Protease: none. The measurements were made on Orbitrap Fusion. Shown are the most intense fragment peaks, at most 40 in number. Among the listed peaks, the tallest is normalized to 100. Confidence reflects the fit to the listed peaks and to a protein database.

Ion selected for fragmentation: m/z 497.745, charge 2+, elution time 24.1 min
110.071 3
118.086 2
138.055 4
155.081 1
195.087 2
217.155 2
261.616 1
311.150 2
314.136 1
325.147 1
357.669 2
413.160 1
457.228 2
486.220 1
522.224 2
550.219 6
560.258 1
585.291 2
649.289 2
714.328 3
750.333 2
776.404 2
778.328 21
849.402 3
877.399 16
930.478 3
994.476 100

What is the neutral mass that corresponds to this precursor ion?
A neutral mass of 993.475 Da follows from (m/z − 1.00728) × 2.

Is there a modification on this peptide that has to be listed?
Yes, the peptide has oxidation on M2.

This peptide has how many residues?
The peptide is 9 residues long.

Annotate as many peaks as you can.
y1 +V 118.086, y2 +V 217.155, y7 776.404, b4 413.160, b5 +H 550.219, b6 +V 649.289, b6^2 325.147, b7 +E 778.328, b8 +V 877.399, b2-CH4SO 155.081, b5-CH4SO 486.220, b6-CH4SO 585.291, b7-CH4SO 714.328, a5 522.224, a7 750.333, a8 849.402, parent 994.476, H immonium 110.071

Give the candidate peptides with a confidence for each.
AM[Oxidation]HGHVEVV (confident)

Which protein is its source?
Ankyrin repeat domain-containing protein SOWAHC (SOWAHC, Q53LP3), residues 349 to 357.

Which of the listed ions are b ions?
b4, b5, b6, b7 and b8.